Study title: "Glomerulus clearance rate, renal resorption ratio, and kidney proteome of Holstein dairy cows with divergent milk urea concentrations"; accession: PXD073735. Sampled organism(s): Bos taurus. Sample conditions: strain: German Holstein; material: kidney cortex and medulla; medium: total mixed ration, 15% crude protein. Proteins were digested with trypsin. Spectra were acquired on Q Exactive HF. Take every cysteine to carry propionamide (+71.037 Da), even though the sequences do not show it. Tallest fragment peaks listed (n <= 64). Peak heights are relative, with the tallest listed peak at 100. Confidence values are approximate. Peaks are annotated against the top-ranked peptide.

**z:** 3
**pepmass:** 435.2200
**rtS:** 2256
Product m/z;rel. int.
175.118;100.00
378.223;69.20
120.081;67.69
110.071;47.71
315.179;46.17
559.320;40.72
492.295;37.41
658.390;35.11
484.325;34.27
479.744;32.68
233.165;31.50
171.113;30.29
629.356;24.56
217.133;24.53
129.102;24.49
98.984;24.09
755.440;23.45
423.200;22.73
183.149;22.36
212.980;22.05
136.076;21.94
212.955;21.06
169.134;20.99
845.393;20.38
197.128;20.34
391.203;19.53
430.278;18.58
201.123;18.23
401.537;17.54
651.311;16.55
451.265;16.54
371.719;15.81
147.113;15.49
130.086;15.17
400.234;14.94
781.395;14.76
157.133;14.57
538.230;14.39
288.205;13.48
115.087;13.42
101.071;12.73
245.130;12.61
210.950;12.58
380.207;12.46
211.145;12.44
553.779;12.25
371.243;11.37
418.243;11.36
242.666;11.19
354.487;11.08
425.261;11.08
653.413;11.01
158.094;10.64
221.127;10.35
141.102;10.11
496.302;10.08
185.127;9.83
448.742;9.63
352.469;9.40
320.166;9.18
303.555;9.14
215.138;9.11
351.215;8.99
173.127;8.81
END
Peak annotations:
* 175.118 = y1
* 288.205 = y2
* 425.261 = y3
* 496.302 = y4
* 845.393 = y7
* 423.200 = y7++
* 479.744 = y8++
* 320.166 = y8+++
* 401.537 = y10+++
* 158.094 = y1-NH3
* 781.395 = y7-CH4SO
* 391.203 = y7-CH4SO++
* 171.113 = a2
* 110.071 = H immonium
* 120.081 = F immonium
Putative peptide: TPFLSDM[Oxidation]AHIR - high, 99%
Elemental formula: C57H90N16O17S | Calculated mass: 1302.6391 Da | Error: -0.7 ppm | Cleavages seen: 7 of 10 | Source protein: 5'-nucleotidase domain containing 2 (NT5DC2, A0AAA9TTU7) | Protein positions: 523-533 | Order taken from the database: P2-F3, S5-M7
Probably mixed in: LPVEAALR/2 at m/z 434.77, with b2 211.145, y4 430.278, y5 559.320, y6 658.390, y7 755.440